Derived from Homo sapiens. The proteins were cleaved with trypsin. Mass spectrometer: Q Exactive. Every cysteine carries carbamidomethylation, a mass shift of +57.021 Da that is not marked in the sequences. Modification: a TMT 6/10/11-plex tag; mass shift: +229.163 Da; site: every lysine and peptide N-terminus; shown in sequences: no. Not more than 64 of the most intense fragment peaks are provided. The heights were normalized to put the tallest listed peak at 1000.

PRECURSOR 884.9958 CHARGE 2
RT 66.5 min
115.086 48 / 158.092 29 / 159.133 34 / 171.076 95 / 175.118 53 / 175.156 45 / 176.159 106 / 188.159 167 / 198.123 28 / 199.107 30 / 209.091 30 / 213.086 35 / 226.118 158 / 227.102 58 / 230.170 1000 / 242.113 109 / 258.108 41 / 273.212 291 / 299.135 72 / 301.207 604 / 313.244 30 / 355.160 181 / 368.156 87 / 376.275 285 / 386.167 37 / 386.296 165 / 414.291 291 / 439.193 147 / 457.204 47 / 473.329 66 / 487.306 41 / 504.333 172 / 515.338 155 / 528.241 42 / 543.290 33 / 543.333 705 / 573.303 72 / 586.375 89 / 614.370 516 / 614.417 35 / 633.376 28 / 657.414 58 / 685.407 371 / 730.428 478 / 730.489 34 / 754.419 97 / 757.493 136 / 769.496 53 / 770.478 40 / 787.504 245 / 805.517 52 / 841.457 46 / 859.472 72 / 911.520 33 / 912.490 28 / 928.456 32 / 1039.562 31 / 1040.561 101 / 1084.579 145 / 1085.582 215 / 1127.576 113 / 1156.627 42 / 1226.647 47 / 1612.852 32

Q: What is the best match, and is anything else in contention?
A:
  AIEAAPQEPEQK	0.99

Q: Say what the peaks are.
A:
* 376.275 = y1
* 504.333 = y2
* 633.376 = y3
* 730.428 = y4
* 859.472 = y5
* 1084.579 = y7
* 1226.647 = y9
* 301.207 = b1
* 414.291 = b2
* 543.333 = b3
* 614.370 = b4
* 685.407 = b5
* 1039.562 = b8
* 487.306 = y2-17
* 841.457 = y5-18
* 273.212 = a1
* 386.296 = a2
* 515.338 = a3
* 586.375 = a4
* 657.414 = a5
* 198.123 = PQ-28 internal
* 199.107 = EP-28 internal
* 209.091 = EP-18 internal
* 226.118 = PQ internal
* 227.102 = EP internal
* 258.108 = QE internal
* 355.160 = PQE internal
* 230.170 = intact tag

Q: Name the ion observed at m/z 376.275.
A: The peak at m/z 376.275 belongs to y1, i.e. the last residue (K), charge 1+.

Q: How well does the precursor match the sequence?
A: Theoretical m/z 884.9959; mass error -0.1 ppm.

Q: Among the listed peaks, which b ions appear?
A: b1, b2, b3, b4, b5 and b8.

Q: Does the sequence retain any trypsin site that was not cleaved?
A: Missed sites: 0.